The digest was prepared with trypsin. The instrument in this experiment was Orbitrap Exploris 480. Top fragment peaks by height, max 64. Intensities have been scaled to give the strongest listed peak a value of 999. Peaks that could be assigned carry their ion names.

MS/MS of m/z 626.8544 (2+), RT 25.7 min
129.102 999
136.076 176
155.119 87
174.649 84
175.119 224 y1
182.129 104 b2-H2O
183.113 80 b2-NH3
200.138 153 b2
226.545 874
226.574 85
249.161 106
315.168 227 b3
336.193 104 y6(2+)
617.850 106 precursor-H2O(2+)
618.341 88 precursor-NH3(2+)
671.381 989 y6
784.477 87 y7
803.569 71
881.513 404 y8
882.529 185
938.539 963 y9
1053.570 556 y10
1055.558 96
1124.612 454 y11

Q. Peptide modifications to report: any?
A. The answer is no.

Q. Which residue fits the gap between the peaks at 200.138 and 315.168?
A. Here the gap is 115.030, a match for aspartate (D) with its residue mass of 115.027.

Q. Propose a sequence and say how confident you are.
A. KADGPLPTANIR
Est. probability: 0.99
Next best: none in contention